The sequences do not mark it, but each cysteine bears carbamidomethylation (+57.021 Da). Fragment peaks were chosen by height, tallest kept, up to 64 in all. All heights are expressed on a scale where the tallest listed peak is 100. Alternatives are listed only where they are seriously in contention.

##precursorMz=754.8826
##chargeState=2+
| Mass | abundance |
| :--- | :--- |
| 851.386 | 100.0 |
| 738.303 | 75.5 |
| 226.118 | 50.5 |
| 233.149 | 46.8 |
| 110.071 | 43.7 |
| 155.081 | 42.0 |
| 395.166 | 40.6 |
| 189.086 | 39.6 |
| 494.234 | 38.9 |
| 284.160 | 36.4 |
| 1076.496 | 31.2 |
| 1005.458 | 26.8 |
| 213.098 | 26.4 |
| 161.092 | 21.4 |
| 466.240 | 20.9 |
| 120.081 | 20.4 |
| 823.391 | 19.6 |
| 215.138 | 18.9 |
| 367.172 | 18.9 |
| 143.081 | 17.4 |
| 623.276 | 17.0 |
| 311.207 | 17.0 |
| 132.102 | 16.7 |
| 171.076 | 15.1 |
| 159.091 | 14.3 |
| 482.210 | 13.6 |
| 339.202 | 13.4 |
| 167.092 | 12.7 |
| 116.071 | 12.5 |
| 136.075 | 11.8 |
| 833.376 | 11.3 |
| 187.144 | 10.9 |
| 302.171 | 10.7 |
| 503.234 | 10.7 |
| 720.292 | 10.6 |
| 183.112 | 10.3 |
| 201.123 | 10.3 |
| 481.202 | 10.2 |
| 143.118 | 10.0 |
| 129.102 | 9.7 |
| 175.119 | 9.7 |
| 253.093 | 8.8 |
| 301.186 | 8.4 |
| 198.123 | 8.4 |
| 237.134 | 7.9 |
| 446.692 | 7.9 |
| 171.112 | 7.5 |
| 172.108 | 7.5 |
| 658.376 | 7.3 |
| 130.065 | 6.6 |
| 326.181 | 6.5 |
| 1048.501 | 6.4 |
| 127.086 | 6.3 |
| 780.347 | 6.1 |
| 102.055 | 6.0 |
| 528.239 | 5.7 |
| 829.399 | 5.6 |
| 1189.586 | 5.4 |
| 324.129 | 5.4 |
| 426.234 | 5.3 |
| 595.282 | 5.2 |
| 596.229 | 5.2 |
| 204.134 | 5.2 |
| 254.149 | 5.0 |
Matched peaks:
102.055,imm. E
110.071,imm. H
127.086,int. PG-CO
132.102,y1
143.081,b2
155.081,int. PG
161.092,int. ST-CO
171.076,int. ST-H2O
183.112,int. LS-H2O
189.086,int. ST
201.123,int. LS
215.138,y2-H2O
226.118,int. PGA
233.149,y2
237.134,int. HV
253.093,int. DH
302.171,y3-H2O
324.129,int. ADH
339.202,int. LPGA
367.172,a4
395.166,b4
426.234,int. PGALS
466.240,a5
481.202,int. DHVE
494.234,b5
503.234,b10^2
595.282,a6
623.276,b6
658.376,y7
720.292,b7-H2O
738.303,b7
823.391,a8
833.376,b8-H2O
851.386,b8
1005.458,b10
1048.501,a11
1076.496,b11
1189.586,b12
Proposed peptide: AADHVEDLPGALSTL (very strong, 99%)
PTMs: none
Chemical formula: C65H105N17O24
Monoisotopic mass: 1507.7518 Da
Error: -0.8 ppm
Share of listed intensity explained: 75%
Bond coverage: 11 of 14
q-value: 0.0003
Observed mass: 1507.751 Da

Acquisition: The sample derives from Rattus norvegicus. Recorded for this sample: method: nanoLC-MS/MS, data-dependent acquisition, label-free. The digesting enzyme was trypsin.